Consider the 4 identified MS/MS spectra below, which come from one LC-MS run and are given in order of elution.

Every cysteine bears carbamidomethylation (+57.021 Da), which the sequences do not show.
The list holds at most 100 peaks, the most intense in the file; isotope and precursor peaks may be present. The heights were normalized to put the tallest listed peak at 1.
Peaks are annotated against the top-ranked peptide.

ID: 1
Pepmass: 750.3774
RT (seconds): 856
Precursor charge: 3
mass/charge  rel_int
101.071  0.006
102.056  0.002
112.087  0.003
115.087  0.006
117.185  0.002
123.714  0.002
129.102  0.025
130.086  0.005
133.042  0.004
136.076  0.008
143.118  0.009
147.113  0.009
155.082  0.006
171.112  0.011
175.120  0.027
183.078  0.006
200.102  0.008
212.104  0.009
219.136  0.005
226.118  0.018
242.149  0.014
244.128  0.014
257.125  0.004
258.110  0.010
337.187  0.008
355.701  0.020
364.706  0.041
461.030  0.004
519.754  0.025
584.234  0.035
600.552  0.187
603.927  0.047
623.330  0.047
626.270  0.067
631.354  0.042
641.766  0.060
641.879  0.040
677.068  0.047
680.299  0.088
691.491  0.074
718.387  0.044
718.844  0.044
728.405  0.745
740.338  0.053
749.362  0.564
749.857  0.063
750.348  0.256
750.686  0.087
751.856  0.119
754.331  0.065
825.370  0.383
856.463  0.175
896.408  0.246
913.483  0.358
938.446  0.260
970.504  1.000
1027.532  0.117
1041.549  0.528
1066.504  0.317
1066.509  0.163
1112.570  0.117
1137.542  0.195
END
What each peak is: [(175.120, "y1"), (631.354, "y7"), (728.405, "y8"), (364.706, "y8^2"), (856.463, "y10"), (913.483, "y11"), (970.504, "y12"), (1041.549, "y13"), (1112.570, "y14"), (171.112, "b2"), (626.270, "b6"), (754.331, "b8"), (825.370, "b9"), (938.446, "b10"), (1066.509, "b11"), (1137.542, "b12"), (355.701, "y8-H2O^2"), (143.118, "a2"), (155.082, "int. PG"), (200.102, "int. QA"), (226.118, "int. GAP"), (242.149, "int. LQ"), (257.125, "int. AAGG"), (101.071, "imm. Q"), (112.087, "imm. R-NH3"), (133.042, "imm. C(cam)")]
Match: AVCSAHGAALQAAAGGGAPGTGVAAR [confident, 99%]
Explained intensity: 61% | Residues whose order the peaks leave open: A1-V2, C3-H6, G7-A8, G17-A18, G20-A25

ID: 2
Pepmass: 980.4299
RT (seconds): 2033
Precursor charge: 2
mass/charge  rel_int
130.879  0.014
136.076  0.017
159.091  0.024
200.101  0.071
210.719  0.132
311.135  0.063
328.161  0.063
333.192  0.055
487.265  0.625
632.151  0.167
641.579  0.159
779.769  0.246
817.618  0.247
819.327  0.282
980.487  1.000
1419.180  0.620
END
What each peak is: [(333.192, "y2"), (487.265, "y4"), (200.101, "b2"), (328.161, "b3"), (311.135, "b3-NH3"), (136.076, "imm. Y"), (159.091, "imm. W")]
Match: AQQAAM(+15.99)NFYTDDTPGWK [fairly confident, 90%]
Explained intensity: 24% | Residues whose order the peaks leave open: A1-Q2, A4-T13, P14-G15, W16-K17

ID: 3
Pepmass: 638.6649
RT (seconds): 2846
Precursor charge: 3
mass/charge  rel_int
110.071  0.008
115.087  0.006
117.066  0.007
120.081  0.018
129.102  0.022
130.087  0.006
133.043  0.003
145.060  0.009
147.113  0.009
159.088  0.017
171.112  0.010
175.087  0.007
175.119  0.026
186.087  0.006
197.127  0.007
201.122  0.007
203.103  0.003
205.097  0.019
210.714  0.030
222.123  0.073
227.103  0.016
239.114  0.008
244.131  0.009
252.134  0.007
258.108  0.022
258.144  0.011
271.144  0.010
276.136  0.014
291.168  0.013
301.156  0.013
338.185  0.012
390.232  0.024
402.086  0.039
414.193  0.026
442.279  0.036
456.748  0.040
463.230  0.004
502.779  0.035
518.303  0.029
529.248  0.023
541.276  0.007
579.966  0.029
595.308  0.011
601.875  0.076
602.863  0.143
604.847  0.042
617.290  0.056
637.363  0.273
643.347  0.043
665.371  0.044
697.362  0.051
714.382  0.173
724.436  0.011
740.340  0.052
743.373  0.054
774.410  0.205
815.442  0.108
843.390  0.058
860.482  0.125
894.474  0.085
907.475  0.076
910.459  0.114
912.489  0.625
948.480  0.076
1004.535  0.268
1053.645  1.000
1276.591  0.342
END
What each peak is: [(175.119, "y1"), (442.279, "y4"), (643.347, "y6"), (714.382, "y7"), (815.442, "y8"), (912.489, "y9"), (456.748, "y9^2"), (258.108, "b3"), (414.193, "b5"), (697.362, "y7-NH3"), (894.474, "y9-H2O"), (115.087, "a2"), (258.144, "int. GVT")]
Match: AADVGVTGMTVPTASNPLGR [fairly confident, 90%]
Explained intensity: 26% | Residues whose order the peaks leave open: A1-D3, V4-G5, V6-V11, S15-N16, P17-G19

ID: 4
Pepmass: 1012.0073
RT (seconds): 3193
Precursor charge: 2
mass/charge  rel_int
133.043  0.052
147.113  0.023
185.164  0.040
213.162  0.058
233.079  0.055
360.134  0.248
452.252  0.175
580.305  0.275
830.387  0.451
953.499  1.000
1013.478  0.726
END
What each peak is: [(147.113, "y1"), (452.252, "y4"), (580.305, "y5"), (953.499, "y8"), (213.162, "b2"), (185.164, "a2"), (360.134, "int. CAQ"), (133.043, "imm. C(cam)")]
Match: LVCAQAQNANPLYQAFSK [fairly confident, 90%]
Explained intensity: 60% | Residues whose order the peaks leave open: L1-V2, C3-N10, P11-Y13, A15-S17

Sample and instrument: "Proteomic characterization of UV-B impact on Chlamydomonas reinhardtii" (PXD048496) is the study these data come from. The biological material was derived from Chlamydomonas reinhardtii. Experimental condition: material: cells, membrane-enriched pellet; treatment: UV-B; time: 16 h; medium: High Salt Medium. For digestion, trypsin was used. MS instrument: Q Exactive HF.